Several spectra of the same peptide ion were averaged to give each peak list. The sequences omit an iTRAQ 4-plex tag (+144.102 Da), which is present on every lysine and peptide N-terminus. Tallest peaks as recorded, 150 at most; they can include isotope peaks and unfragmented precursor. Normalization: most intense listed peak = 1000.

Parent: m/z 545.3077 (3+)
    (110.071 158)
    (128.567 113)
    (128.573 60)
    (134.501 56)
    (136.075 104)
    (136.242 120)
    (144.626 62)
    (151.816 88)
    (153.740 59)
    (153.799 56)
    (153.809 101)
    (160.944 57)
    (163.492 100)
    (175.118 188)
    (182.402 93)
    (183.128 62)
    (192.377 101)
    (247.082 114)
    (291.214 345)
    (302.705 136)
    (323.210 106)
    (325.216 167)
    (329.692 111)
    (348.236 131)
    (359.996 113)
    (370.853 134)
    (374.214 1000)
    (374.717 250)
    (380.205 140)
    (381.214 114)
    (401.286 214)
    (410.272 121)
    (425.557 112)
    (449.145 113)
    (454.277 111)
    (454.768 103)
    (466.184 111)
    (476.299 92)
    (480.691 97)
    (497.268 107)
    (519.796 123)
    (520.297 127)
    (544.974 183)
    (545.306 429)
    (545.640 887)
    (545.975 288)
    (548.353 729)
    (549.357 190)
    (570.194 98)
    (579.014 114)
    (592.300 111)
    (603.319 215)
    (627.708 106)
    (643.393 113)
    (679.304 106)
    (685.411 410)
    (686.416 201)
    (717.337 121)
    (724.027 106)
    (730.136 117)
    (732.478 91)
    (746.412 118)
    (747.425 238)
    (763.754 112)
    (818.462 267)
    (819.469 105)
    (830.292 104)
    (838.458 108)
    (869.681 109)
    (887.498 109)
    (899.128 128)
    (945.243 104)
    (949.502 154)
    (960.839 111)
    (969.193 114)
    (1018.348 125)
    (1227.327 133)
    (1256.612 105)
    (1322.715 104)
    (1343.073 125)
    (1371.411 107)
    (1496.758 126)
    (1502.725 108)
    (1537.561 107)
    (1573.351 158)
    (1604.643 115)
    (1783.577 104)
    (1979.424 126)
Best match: KQSDAMHFLLR - firm
Molecular formula: C67[13C]6H120N20[15N]2O18S
Intensity explained: 33%
Bond coverage: 6 of 10
Residues the ladder does not order: K1-D4
Assigned peaks:
| m/z | ion |
|---|---|
| 110.071 | imm. H |
| 175.118 | y1 |
| 374.214 | b4 2+ |
| 374.717 | b4 2+ M+1 |
| 401.286 | y3 |
| 545.306 | p 3+ |
| 548.353 | y4 |
| 549.357 | y4 M+1 |
| 685.411 | y5 |
| 686.416 | y5 M+1 |
| 747.425 | b4 |
| 818.462 | b5 |
| 819.469 | b5 M+1 |
| 887.498 | y7 |
| 949.502 | b6 |

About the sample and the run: Sample origin: Plasmodium falciparum. Fragmented by HCD.